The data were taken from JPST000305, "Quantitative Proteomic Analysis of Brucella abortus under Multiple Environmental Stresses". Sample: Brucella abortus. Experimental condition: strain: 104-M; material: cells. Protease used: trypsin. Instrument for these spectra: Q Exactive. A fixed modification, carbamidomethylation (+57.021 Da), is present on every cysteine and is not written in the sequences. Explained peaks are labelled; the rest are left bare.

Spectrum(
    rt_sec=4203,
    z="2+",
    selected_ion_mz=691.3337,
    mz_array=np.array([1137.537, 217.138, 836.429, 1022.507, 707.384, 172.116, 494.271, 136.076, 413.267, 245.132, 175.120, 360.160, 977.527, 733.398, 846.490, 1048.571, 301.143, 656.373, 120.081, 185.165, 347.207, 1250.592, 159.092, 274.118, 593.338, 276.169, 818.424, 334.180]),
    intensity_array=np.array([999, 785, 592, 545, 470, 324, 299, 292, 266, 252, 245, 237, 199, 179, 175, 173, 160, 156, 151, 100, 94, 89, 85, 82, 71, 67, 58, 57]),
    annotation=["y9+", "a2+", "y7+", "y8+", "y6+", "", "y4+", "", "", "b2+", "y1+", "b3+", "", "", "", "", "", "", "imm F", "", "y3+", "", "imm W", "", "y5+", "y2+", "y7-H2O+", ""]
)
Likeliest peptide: MLDWENVFATR
Conf.: 0.99
Calculated monoisotopic mass: 1380.6496 Da
Precursor mass error: +2.3 ppm
Backbone bonds with an ion: 9 of 10
Observed mass: 1380.653 Da
Residues whose order the peaks leave open: M1-L2